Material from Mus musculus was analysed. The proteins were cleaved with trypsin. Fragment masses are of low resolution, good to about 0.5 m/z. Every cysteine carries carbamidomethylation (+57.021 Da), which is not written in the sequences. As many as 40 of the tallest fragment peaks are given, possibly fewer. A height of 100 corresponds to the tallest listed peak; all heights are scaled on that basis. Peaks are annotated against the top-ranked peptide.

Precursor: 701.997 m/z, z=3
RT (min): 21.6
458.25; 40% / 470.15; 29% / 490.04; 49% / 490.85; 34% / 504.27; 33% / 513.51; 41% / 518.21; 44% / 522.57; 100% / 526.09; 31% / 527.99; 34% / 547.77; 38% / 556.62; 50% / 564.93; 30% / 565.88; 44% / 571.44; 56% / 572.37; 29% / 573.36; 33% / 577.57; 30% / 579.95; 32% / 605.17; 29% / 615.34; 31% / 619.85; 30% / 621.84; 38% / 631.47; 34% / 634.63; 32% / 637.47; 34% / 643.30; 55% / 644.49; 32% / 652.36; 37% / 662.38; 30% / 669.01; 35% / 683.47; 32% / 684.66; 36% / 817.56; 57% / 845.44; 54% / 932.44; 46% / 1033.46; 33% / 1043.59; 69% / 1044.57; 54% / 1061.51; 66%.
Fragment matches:
518.21 → y5
631.47 → y6
817.56 → y8
1043.59 → y10
522.57 → y10^2+
643.30 → b7
845.44 → b9
932.44 → b10
1061.51 → b11
579.95 → b12^2+
1044.57 → y10 13C
Top hit: GRGTPSSSDSEPEGELGKEGK [probable, 90%]
Modified residues: none; Chemical formula: C84H138N26O37; Calculated monoisotopic mass: 2102.9716 Da; Explained intensity: 37%; Residues whose order the peaks leave open: G1-S7, S8-D9, G14-E15, G17-K21